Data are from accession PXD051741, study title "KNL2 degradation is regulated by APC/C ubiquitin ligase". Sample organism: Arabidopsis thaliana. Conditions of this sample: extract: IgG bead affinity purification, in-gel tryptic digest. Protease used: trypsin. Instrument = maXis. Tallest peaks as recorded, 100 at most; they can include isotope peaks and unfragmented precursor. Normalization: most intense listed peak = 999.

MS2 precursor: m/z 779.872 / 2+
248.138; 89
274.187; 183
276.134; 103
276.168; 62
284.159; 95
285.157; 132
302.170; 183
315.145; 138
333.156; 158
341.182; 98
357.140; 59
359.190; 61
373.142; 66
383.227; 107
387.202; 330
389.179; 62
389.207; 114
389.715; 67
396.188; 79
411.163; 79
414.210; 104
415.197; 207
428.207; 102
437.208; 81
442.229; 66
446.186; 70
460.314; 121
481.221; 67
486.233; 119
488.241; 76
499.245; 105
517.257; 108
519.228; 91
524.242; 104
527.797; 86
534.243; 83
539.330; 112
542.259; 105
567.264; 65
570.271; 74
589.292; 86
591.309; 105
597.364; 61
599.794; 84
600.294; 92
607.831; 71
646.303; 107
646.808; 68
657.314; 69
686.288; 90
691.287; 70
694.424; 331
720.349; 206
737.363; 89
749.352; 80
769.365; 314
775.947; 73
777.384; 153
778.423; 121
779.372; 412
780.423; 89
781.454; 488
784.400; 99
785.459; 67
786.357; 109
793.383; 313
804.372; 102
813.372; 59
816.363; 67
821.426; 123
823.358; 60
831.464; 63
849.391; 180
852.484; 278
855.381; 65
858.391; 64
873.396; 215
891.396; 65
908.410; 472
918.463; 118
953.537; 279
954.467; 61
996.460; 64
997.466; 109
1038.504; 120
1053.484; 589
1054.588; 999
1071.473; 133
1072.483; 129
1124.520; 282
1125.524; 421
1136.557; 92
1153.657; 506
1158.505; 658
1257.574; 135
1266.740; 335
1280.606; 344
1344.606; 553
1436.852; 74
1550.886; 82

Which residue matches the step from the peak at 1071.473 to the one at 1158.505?
The gap amounts to 87.032; the matching residue is serine (S) at residue mass 87.032.

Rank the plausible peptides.
TISVSYDGFAEDVR [99%]

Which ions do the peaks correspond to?
y2 at 274.19, b3-H2O at 284.16, b3 at 302.17, b4-H2O at 383.23, y5 at 589.29, y13-H2O²⁺ at 720.35, y7 at 793.38, y8 at 908.41, y9 at 1071.47, y9 13C at 1072.48, y10 at 1158.51, y11 at 1257.57, y12 at 1344.61
Probable second peptide in the scan: QFGVAGFEESVETR (2+), giving b2 at 276.13, y2 at 276.17, b3 at 333.16, y5 at 591.31, y7 at 849.39, y8 at 996.46, y9 at 1053.48, y10 at 1124.52, y12 at 1280.61